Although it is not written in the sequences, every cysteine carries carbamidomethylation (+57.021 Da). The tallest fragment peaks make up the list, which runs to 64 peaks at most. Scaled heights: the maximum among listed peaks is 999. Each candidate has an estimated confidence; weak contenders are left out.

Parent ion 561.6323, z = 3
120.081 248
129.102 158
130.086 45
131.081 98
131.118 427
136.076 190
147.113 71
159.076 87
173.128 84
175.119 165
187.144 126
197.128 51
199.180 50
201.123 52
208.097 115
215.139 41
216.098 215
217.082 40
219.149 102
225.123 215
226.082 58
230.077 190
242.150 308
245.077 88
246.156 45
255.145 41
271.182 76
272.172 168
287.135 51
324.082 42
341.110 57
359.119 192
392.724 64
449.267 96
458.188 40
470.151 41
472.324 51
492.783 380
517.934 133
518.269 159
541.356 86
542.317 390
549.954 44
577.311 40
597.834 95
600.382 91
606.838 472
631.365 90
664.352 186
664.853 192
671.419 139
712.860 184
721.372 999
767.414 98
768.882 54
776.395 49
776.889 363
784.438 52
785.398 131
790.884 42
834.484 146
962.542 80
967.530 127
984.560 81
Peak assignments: {"y(1) +R": 175.119, "y(2) +P": 272.172, "y(4) +LR": 541.356, "y(4)++": 271.182, "y(6) +NE": 784.438, "y(6)++": 392.724, "y(7)++ +I": 449.267, "y(8) +S": 984.560, "y(8)++": 492.783, "y(9)++ +V": 542.317, "y(10)++ +E": 606.838, "y(11)++ +D": 664.352, "y(12)++ +N": 721.372, "y(13)++ +Q": 785.398, "b(2) +LQ": 242.150, "y(2)-NH3": 255.145, "y(6)-NH3": 767.414, "y(8)-NH3": 967.530, "y(10)-H2O++": 597.834, "y(12)-NH3++": 712.860, "y(13)-H2O++": 776.395, "y(13)-NH3++": 776.889, "b(2)-NH3": 225.123, "internal SI-CO": 173.128, "internal SI": 201.123, "internal DE-CO": 217.082, "internal ND": 230.077, "internal DE": 245.077, "internal NDE-H2O": 341.110, "internal NDE": 359.119, "internal NDEV": 458.188, "y(11)++ M+1": 664.853}
Possible sequences:
#1 LQNDEVSINELRPR: confident
PTMs: none | Elemental formula: C70H119N23O25 | Monoisotopic mass: 1681.8747 Da | Explained intensity: 63% | Source protein: Uncharacterized protein (VSAL_I0133, B6EP91) | Protein positions: 423-436 | Species: Aliivibrio salmonicida | Observed mass: 1681.875 Da | Stretches of unproven order: N9-E10, L11-R12
Likely also present: SAGAYAQIIAR, charge 2, m/z 560.81; its peaks: b(2) 159.076, b(3) 216.098, y(2) 246.156, b(4) 287.135, y(4) 472.324, y(5) 600.382, y(6) 671.419, y(7) 834.484, y(9) 962.542

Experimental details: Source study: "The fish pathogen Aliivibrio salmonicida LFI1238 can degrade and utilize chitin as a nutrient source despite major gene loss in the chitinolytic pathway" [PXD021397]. The sample was taken from Aliivibrio salmonicida LFI1238. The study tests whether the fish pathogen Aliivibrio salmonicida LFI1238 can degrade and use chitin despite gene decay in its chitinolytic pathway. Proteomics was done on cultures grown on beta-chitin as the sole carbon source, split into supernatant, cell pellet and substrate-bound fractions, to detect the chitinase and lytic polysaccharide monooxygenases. The sample: strain: LFI1238; medium: minimal medium with 1% beta-chitin as sole carbon source; time: mid-exponential phase. Digested with trypsin. Fragmentation by HCD; spectra measured on Q Exactive.